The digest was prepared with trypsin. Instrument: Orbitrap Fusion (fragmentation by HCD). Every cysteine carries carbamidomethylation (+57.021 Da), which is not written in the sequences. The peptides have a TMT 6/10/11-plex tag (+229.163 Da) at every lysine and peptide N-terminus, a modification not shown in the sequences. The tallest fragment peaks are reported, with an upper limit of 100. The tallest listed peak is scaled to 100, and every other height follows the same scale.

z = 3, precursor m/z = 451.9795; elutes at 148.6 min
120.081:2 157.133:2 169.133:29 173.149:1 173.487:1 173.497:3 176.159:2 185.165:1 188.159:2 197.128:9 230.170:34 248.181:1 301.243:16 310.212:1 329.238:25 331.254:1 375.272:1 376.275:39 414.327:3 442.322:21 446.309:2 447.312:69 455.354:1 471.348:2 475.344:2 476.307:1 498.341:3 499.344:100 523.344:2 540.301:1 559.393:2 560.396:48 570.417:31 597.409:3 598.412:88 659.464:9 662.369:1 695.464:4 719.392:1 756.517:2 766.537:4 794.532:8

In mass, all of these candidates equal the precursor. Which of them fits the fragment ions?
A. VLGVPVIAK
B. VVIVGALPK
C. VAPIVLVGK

Best fit: A
Matched b and y ions: 11 for A, 2 for B and 2 for C.

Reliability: 0.99
Labelled peaks:
| m/z | ion |
|---|---|
| 169.133 | internal-VP-CO |
| 197.128 | internal-VP |
| 230.170 | tag ion |
| 301.243 | a1 |
| 310.212 | internal-PVI |
| 329.238 | b1 |
| 376.275 | y1 |
| 414.327 | a2 |
| 442.322 | b2 |
| 447.312 | y2 |
| 471.348 | a3 |
| 499.344 | b3 |
| 560.396 | y3 |
| 570.417 | a4 |
| 598.412 | b4 |
| 659.464 | y4 |
| 695.464 | b5 |
| 756.517 | y5 |
| 766.537 | a6 |
| 794.532 | b6 |